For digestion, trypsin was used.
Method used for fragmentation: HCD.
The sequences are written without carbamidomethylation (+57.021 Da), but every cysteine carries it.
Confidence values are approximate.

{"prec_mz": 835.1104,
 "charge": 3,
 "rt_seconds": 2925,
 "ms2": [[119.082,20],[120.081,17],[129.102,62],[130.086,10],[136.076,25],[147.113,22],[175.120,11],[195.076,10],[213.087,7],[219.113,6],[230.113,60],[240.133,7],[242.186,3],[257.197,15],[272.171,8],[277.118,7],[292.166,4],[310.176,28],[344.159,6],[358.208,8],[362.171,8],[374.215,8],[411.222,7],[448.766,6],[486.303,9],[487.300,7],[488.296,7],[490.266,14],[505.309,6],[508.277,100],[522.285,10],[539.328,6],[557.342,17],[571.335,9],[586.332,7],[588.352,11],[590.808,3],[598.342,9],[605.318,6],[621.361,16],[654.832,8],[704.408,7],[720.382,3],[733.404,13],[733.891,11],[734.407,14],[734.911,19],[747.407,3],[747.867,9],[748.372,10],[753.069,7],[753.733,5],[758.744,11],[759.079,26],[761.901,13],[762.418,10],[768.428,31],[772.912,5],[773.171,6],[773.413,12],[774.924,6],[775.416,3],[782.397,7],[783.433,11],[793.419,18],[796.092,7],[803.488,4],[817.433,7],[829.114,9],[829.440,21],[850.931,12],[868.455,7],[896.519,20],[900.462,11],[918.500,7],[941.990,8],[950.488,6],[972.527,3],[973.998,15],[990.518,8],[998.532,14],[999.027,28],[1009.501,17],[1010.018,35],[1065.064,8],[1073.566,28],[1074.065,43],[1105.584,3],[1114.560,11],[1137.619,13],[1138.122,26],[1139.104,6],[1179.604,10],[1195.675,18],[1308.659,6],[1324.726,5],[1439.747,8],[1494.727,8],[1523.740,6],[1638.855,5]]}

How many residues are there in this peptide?
21 amino acid residues.

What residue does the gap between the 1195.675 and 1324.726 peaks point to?
Spacing 129.051 -> glutamate (E), residue mass 129.043.

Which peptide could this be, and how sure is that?
1) TQKKAFVDFNEGEIKFIPTYK - 99%

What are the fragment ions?
508.277 -> y4; 129.102 -> y1-18; 230.113 -> b2; 1074.065 -> y18^2 13C; 768.428 -> y6; 1073.566 -> y18^2; 999.027 -> b17^2 13C; 310.176 -> y2; 759.079 -> y19^3 13C; 1138.122 -> y19^2 13C; 136.076 -> immonium Y; 147.113 -> y1; 829.440 -> parent-17^3; 896.519 -> y7; 1195.675 -> y10; 793.419 -> y13^2; 557.342 -> b5; 120.081 -> immonium F; 621.361 -> y5; 257.197 -> internal-KK; 973.998 -> y16^2; 998.532 -> b17^2; 490.266 -> y4-18; 1137.619 -> y19^2; 850.931 -> y14^2; 758.744 -> y19^3; 900.462 -> y15^2; 130.086 -> y1-17; 1179.604 -> b10; 748.372 -> b13^2 13C; 598.342 -> y10^2; 486.303 -> b4; 747.867 -> b13^2; 829.114 -> parent-18^3; 1065.064 -> y18-17^2; 358.208 -> b3; 654.832 -> b11^2; 362.171 -> internal-FVD; 1494.727 -> b13; 941.990 -> b16^2; 868.455 -> b15^2; 918.500 -> b8; 213.087 -> b2-17; 704.408 -> b6; 411.222 -> y3; 448.766 -> y7^2; 1308.659 -> b11; 539.328 -> b5-18; 219.113 -> internal-AF; 505.309 -> y8^2; 1324.726 -> y11; 292.166 -> y2-18; 242.186 -> internal-IK